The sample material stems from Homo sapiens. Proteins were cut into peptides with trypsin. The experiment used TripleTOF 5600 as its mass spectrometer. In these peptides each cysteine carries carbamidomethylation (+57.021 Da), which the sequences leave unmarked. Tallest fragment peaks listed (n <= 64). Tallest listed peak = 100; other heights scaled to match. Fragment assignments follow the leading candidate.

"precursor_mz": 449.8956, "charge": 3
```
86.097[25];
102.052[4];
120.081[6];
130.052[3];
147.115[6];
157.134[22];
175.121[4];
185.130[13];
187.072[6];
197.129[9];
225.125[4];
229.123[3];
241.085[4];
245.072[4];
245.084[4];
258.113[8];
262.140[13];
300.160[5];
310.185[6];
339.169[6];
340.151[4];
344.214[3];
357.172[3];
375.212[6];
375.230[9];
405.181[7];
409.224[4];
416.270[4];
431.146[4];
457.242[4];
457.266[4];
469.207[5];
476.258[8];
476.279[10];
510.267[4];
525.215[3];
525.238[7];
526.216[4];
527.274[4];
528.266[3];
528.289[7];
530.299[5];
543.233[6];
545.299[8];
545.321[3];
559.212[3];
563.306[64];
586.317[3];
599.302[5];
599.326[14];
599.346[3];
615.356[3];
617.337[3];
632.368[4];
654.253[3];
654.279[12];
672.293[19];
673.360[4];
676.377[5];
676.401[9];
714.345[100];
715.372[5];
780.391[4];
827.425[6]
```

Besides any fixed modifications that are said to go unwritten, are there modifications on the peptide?
No.

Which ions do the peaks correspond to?
86.10,immonium L/I
147.12,y1
225.13,b2-NH3
262.14,y2
339.17,b3-H2O
340.15,b3-NH3
357.17,b3
375.23,y3
431.15,internal DEGE
476.28,y4
525.24,b5-H2O
526.22,b5-NH3
543.23,b5
545.30,y5-H2O
563.31,y5
654.28,b6-H2O
672.29,b6
676.38,y6

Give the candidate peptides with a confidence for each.
QLDEGEISTIDK
Probability correct: 0.99